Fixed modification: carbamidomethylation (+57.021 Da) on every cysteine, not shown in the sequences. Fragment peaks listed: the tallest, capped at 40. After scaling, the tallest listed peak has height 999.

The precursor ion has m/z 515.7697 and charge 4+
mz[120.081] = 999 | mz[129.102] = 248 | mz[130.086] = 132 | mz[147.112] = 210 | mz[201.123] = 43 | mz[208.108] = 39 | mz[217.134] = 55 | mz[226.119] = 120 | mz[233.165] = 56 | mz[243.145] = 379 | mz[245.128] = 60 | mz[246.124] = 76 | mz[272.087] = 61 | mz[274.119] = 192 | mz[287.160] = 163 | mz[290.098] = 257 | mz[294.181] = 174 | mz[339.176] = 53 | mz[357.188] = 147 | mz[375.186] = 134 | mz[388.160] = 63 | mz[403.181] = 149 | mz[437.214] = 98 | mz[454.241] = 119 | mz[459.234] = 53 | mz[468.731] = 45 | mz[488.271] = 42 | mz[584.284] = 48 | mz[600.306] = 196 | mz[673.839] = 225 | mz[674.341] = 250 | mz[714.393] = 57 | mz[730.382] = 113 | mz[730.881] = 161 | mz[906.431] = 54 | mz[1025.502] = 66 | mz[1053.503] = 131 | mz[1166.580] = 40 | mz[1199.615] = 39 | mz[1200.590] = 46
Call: NKNPFLFGSN[+0.9840]RFETLFK 85% or anything else 15%
Elemental formula: C97H142N24O26
Monoisotopic mass: 2059.0527 Da
Error: -1.5 ppm
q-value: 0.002
Peak labels:
mz[120.081] = 999 [imm F] | mz[129.102] = 248 [y1-H2O] | mz[130.086] = 132 [y1-NH3] | mz[147.112] = 210 [y1] | mz[201.123] = 43 [unknown] | mz[208.108] = 39 [unknown] | mz[217.134] = 55 [PF-CO internal] | mz[226.119] = 120 [b2-NH3] | mz[233.165] = 56 [unknown] | mz[243.145] = 379 [b2] | mz[245.128] = 60 [PF internal] | mz[246.124] = 76 [unknown] | mz[272.087] = 61 [unknown] | mz[274.119] = 192 [unknown] | mz[287.160] = 163 [unknown] | mz[290.098] = 257 [unknown] | mz[294.181] = 174 [y2] | mz[339.176] = 53 [b3-H2O] | mz[357.188] = 147 [b3] | mz[375.186] = 134 [unknown] | mz[388.160] = 63 [unknown] | mz[403.181] = 149 [unknown] | mz[437.214] = 98 [b4-NH3] | mz[454.241] = 119 [b4] | mz[459.234] = 53 [unknown] | mz[468.731] = 45 [unknown] | mz[488.271] = 42 [unknown] | mz[584.284] = 48 [b5-NH3] | mz[600.306] = 196 [y10++] | mz[673.839] = 225 [y11++] | mz[674.341] = 250 [y11++ iso1] | mz[714.393] = 57 [b6] | mz[730.382] = 113 [y12++] | mz[730.881] = 161 [y12++ iso1] | mz[906.431] = 54 [unknown] | mz[1025.502] = 66 [unknown] | mz[1053.503] = 131 [unknown] | mz[1166.580] = 40 [unknown] | mz[1199.615] = 39 [y10] | mz[1200.590] = 46 [unknown]

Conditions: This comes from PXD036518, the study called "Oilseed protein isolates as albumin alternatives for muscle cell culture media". Conditions of this sample: organism: Glycine max; material: soybean protein isolate; extract: alkaline extraction, acid precipitation, soluble at pH 7.2, ultrafiltration 3 kDa. The proteins underwent trypsin digestion. The instrument in this experiment was Orbitrap Exploris 480; ions were fragmented by HCD.